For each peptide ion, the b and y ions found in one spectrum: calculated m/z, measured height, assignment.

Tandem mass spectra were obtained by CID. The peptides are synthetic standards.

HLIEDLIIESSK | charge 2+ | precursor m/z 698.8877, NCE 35
234.145 3 y2
251.150 35 b2
321.177 7 y3
361.198 1 b6++
364.234 8 b3
395.239 1 y7++
417.740 1 b7++
450.219 7 y4
474.282 1 b8++
493.277 5 b4
517.274 1 y9++
563.304 11 y5
573.816 1 y10++
582.319 1 b10++
608.304 10 b5
625.835 1 b11++
676.388 8 y6
721.388 7 b6
789.472 14 y7
834.472 15 b7
904.499 12 y8
947.556 9 b8
1033.541 38 y9
1076.599 8 b9
1146.625 100 y10
1163.631 2 b10
1250.663 1 b11
1259.709 18 y11

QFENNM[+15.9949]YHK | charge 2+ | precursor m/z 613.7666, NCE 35
276.134 21 b2
284.172 16 y2
354.660 5 y5++
405.177 9 b3
411.682 33 y6++
447.235 12 y3
476.203 16 y7++
540.714 100 b8++
549.737 63 y8++
594.270 56 y4
633.263 4 b5
708.313 21 y5
780.298 15 b6
822.356 32 y6
943.361 11 b7
951.399 92 y7
1080.420 40 b8
1098.467 69 y8

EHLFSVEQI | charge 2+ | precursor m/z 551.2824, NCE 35
260.160 20 y2
267.109 3 b2
357.184 5 b6++
380.193 9 b3
389.203 23 y3
421.706 37 b7++
485.735 100 b8++
488.271 6 y4
527.261 22 b4
575.304 13 y5
614.293 10 b5
713.362 58 b6
722.372 4 y6
835.456 4 y7
842.404 54 b7
970.463 50 b8
972.515 1 y8

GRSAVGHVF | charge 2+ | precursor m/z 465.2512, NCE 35
166.086 3 y1
214.130 1 b2
230.121 1 y4++
236.137 1 b5++
264.648 1 b6++
265.155 7 y2
301.162 1 b3
315.174 1 y6++
333.178 91 b7++
358.690 1 y7++
372.199 2 b4
382.712 100 b8++
402.214 1 y3
436.741 5 y8++
459.235 2 y4
471.267 2 b5
528.289 4 b6
558.303 1 y5
629.341 1 y6
665.348 27 b7
716.373 1 y7
764.416 2 b8

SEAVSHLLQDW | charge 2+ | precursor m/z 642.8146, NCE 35
205.097 16 y1
217.082 7 b2
288.119 8 b3
320.124 56 y2
387.187 7 b4
406.208 1 y6++
448.183 38 y3
474.219 2 b5
483.256 2 b9++
534.777 6 y9++
540.770 32 b10++
561.267 9 y4
599.299 1 y10++
611.278 11 b6
674.351 4 y5
724.362 12 b7
811.410 3 y6
837.446 85 b8
898.442 18 y7
965.505 100 b9
997.510 4 y8
1068.547 12 y9
1080.532 51 b10

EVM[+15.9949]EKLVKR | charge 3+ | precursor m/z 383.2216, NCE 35
152.111 1 y2++
175.119 8 y1
201.645 17 y3++
229.118 4 b2
258.187 14 y4++
303.214 19 y2
317.149 1 b5++
322.234 100 y5++
373.691 2 b6++
386.756 25 y6++
402.282 16 y3
423.225 3 b7++
460.273 93 y7++
487.273 20 b8++
505.196 3 b4
509.808 4 y8++
515.366 7 y4
633.291 1 b5
643.461 1 y5
746.375 1 b6
772.504 1 y6
845.444 1 b7

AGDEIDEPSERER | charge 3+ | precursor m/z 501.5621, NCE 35
152.584 1 y2++
175.119 2 y1
230.635 1 y3++
244.093 11 b3
295.156 1 y4++
304.162 1 y2
338.672 1 y5++
373.135 13 b4
387.199 38 y6++
451.720 52 y7++
460.263 2 y3
486.219 15 b5
509.233 28 y8++
565.775 100 y9++
589.305 1 y4
601.246 6 b6
630.297 32 y10++
664.784 1 b12++
676.337 1 y5
687.810 77 y11++
716.321 28 y12++
730.289 2 b7
773.390 1 y6
827.342 1 b8
902.433 1 y7
1043.416 1 b10